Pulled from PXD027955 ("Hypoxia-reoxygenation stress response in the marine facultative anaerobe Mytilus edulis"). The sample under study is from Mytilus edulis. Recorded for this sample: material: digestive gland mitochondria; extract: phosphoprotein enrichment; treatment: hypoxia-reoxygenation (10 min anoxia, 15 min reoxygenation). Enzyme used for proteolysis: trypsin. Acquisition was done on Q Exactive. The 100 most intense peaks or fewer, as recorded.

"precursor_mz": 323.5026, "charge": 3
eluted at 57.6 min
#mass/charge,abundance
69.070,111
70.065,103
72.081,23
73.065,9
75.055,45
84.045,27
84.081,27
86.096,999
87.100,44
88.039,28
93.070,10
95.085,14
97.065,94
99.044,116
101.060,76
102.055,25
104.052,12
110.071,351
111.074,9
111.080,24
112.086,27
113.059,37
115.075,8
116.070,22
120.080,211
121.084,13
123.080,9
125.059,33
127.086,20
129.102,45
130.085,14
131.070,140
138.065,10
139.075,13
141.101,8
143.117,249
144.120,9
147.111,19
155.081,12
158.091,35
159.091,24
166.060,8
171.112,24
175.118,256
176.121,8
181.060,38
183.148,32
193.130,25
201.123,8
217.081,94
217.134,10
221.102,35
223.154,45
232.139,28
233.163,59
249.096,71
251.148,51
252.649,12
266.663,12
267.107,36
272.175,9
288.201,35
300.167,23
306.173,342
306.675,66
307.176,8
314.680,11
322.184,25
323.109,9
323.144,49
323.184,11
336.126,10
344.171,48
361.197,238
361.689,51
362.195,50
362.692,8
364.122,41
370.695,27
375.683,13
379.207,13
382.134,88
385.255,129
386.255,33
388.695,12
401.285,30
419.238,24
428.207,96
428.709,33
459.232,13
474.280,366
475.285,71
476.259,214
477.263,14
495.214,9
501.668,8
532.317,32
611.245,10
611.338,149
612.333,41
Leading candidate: HEDLIWR
Confidence: 75%
Observed mass: 967.486 Da
Peak assignments: Imm-L/I at 86.10 | y3 at 474.28 | Imm-H at 110.07 | y1 at 175.12 | y2 at 361.20 | b3 at 382.13 | y3 M+1 at 475.29 | b2-H2O at 249.10 | y2-NH3 at 344.17 | Imm-L/I M+1 at 87.10 | b3-H2O at 364.12 | b2 at 267.11 | y1-NH3 at 158.09 | Imm-D at 88.04 | Imm-R-NH3 at 112.09 | Imm-E-H2O at 84.05 | Imm-E at 102.06 | Imm-W at 159.09 | int(IW) at 300.17 | b4 at 495.21 | Imm-H M+1 at 111.07 | int(IW-CO) at 272.18 | y1 M+1 at 176.12